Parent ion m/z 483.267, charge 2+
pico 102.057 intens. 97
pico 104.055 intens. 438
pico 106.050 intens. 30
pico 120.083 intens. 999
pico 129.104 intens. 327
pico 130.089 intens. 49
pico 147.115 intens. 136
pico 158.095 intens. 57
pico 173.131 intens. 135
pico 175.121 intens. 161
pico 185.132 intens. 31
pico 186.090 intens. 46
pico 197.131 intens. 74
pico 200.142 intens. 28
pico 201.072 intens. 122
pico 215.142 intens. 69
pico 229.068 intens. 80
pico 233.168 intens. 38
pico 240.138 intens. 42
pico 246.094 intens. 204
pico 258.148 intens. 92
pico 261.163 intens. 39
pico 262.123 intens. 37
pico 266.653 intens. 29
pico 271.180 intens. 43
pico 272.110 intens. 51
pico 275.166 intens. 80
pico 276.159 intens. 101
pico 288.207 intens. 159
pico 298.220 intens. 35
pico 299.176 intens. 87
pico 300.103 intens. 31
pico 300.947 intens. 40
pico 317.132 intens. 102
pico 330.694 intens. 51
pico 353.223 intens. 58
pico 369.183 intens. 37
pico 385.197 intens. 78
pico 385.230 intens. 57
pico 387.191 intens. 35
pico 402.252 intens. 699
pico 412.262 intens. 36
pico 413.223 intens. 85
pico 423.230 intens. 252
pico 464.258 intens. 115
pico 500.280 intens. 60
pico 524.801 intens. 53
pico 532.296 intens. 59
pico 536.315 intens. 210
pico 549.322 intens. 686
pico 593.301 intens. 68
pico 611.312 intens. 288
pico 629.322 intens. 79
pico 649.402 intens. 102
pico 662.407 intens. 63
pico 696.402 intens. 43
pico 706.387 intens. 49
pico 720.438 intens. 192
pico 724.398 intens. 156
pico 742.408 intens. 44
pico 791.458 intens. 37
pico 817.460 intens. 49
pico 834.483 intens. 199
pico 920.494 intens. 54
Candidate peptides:
1. MNALIFEK (0.99)
Molecular formula: C44H72N10O12S | Protein match: Quinone oxidoreductase (BTBSAS_160049, A0A1D2L2M9) | Organism: Brochothrix thermosphacta | Neutral mass: 964.519 Da
What each peak is:
imm. F	120.08
imm. M	104.06
y1-H2O	129.10
y3	423.23
y4	536.32
b2	246.09
y7	834.48
y6	720.44
y1	147.12
b3	317.13
y5	649.40
y2	276.16
imm. E	102.06
y2-H2O	258.15
internal-NAL	299.18
b2-NH3	229.07
internal-NA-CO	158.10
y7-NH3	817.46
y1-NH3	130.09
internal-NA	186.09
internal-IF	261.16
internal-IF-CO	233.17
internal-NALI	412.26
internal-AL	185.13
b3-NH3	300.10

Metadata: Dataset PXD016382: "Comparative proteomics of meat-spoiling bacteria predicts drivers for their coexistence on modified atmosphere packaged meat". Conditions of this sample: material: bacterial cells; medium: meat simulation medium; time: exponential growth phase. The protein sample was treated with trypsin for digestion. The mass spectrometer used was Q Exactive HF-X, with HCD as the fragmentation method.